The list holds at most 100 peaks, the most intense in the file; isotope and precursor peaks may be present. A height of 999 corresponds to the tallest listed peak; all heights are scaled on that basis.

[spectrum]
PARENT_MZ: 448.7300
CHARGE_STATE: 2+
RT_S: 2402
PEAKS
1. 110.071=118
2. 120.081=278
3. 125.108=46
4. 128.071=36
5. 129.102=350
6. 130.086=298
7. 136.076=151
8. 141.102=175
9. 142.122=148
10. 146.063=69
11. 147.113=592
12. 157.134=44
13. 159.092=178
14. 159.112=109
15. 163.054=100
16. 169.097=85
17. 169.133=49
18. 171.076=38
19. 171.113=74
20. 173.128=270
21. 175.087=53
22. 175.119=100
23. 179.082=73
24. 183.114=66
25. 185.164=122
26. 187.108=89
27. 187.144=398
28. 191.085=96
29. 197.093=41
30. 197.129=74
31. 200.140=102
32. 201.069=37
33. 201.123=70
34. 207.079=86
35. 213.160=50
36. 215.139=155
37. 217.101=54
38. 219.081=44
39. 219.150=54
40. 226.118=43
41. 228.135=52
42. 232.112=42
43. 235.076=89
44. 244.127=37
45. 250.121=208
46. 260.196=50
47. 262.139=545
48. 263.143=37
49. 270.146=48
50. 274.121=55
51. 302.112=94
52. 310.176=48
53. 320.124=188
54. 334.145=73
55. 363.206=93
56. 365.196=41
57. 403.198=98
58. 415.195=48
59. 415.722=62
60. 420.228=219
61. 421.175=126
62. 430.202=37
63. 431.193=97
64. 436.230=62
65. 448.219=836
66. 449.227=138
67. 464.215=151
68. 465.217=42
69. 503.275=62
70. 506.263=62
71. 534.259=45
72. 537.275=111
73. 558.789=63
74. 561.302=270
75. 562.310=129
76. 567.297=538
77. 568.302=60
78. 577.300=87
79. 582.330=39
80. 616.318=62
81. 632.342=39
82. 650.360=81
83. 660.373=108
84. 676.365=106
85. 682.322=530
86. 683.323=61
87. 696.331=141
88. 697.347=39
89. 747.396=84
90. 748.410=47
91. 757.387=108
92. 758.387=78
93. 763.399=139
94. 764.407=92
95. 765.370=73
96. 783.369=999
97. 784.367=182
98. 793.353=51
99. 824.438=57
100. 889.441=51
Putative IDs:
1. ITDFGLCK: 90%
2. LTDFGLCK: 10%
Calculated mass: 895.4473 Da | Mass error: -2.1 ppm | Bond coverage: 7 of 7
Fragment ions under the best match:
mz,ion
120.081,imm. F
129.102,y1-H2O
130.086,y1-NH3
147.113,y1
187.144,a2
197.129,b2-H2O
215.139,b2
232.112,y2-H2O
250.121,y2
274.121,int. GLC
320.124,int. DFG
363.206,y3
403.198,y4-NH3
420.228,y4
506.263,a5
534.259,b5
567.297,y5
568.302,y5 13C
682.322,y6
683.323,y6 13C
783.369,y7
784.367,y7 13C

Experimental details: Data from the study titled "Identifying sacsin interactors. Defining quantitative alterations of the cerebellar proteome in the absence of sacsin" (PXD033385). Organisms in this study: Homo sapiens and Mus musculus. Recorded for this sample: strain: C57BL/6; material: cerebellum; genotype: Sacs knockout; extract: whole tissue lysate (8 M urea); method: Orbitrap Exploris 480. Proteins were proteolysed with trypsin. The experiment used HCD for fragmentation.